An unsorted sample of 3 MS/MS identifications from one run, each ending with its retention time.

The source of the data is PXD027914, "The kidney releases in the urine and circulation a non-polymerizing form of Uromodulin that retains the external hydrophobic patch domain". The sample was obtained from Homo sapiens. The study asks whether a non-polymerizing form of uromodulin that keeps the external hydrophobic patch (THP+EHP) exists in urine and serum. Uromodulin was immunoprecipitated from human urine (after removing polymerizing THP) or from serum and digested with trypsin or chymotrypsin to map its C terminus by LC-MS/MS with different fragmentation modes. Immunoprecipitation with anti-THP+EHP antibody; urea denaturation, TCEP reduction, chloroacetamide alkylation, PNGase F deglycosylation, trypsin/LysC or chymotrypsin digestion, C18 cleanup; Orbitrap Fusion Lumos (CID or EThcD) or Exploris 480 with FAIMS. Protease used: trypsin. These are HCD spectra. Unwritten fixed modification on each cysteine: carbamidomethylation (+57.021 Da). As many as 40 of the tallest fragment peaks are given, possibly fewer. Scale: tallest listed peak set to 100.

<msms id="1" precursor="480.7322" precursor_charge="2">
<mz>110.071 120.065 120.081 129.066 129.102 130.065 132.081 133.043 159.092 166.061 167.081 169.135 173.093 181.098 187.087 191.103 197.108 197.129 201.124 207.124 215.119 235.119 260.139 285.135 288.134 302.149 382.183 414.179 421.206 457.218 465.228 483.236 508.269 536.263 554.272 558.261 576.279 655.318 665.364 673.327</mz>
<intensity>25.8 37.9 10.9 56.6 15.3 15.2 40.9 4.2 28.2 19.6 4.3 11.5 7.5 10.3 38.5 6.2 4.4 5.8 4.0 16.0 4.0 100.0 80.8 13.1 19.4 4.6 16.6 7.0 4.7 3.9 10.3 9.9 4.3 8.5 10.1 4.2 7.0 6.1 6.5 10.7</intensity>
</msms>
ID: TWPHFTAT
How sure: very likely
Peak annotations:
mz,ion
260.139,a(2)
120.065,y(1)
159.092,imm W
110.071,imm H
288.134,b(2)
120.081,imm F
673.327,y(6)
554.272,PHFTA internal
483.236,PHFT internal
173.093,y(2)-H2O
576.279,y(5)
191.103,y(2)
655.318,y(6)-H2O
421.206,b(7)++
558.261,y(5)-H2O
457.218,HFTA internal
Recorded at 53.2 min

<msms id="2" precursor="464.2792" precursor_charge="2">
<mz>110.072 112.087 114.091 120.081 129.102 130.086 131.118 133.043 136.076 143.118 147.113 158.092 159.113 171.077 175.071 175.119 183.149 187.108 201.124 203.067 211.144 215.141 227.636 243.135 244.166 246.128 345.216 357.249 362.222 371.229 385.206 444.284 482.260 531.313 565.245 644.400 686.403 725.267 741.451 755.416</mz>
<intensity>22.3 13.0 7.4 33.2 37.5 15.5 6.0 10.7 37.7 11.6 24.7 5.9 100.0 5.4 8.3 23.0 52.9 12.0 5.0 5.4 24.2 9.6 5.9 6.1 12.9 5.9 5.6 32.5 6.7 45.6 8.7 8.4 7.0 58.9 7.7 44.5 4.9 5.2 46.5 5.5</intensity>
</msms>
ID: SVPLSSPLK
How sure: near certain
Peak annotations:
mz,ion
159.113,a(2)
531.313,y(5)
183.149,PL-CO internal
741.451,y(7)
371.229,y(7)++
644.400,y(6)
129.102,y(1)-H2O
357.249,y(3)
147.113,y(1)
211.144,PL internal
130.086,y(1)-NH3
187.108,b(2)
385.206,PLSS internal
444.284,y(4)
175.071,SS internal
482.260,PLSSP internal
362.222,y(7)-H2O++
201.124,LS internal
Recorded at 41.2 min

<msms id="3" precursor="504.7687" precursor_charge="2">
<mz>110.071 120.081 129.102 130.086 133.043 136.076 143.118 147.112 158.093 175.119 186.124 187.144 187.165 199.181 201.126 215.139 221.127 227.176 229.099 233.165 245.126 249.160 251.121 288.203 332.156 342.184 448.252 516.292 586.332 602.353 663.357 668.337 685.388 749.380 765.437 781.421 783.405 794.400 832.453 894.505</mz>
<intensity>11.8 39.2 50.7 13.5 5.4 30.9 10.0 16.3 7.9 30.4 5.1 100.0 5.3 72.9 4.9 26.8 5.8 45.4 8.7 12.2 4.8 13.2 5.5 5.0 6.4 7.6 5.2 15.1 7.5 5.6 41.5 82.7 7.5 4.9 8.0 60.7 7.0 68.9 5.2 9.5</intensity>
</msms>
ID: TLMFNNLR
How sure: near certain
Peak annotations:
mz,ion
187.144,a(2)
794.400,y(6)
663.357,y(5)
120.081,imm F
175.119,y(1)
215.139,b(2)
516.292,y(4)
158.093,y(1)-NH3
288.203,y(2)
Recorded at 55.5 min